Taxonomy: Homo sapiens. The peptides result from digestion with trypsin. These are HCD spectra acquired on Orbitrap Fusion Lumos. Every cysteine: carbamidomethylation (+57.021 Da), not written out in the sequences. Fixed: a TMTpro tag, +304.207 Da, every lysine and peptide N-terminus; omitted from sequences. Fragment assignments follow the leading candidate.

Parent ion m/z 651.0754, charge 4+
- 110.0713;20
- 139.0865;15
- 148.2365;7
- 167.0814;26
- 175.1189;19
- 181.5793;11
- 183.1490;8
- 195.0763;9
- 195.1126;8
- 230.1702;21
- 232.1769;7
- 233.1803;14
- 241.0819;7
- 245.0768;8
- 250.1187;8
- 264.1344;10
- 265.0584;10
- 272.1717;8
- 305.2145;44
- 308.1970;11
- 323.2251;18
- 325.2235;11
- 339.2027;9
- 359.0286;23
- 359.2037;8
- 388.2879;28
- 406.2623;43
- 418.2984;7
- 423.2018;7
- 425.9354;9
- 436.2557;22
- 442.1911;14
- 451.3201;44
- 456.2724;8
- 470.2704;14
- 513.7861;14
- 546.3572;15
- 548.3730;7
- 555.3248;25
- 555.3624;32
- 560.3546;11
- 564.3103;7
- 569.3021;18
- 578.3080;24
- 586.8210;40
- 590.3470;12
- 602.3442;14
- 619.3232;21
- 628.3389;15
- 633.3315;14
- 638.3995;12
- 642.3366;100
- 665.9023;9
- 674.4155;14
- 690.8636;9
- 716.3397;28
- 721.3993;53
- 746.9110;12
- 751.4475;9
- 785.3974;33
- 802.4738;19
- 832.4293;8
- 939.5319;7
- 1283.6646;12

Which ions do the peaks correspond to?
{"110.0713": "Imm-H", "175.1189": "y1", "305.2145": "intact tag", "308.1970": "internal PPL", "339.2027": "internal PLQ", "359.2037": "y3-CH4SO", "418.2984": "b1", "423.2018": "y3", "436.2557": "internal QPPL", "442.1911": "y7^2", "470.2704": "b5^2", "513.7861": "b6^2", "546.3572": "b2", "555.3248": "y5-CH4SO", "569.3021": "b7-H2O^2", "578.3080": "b7^2", "619.3232": "y5", "633.3315": "b8-H2O^2", "642.3366": "b8^2", "674.4155": "b3", "690.8636": "b9^2", "785.3974": "y7-H3PO4", "802.4738": "b4", "939.5319": "b5", "1283.6646": "b8"}

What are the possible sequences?
LQQQHSEQPPLQPS[+79.9663]PVM[+15.9949]TR (confidence 0.99)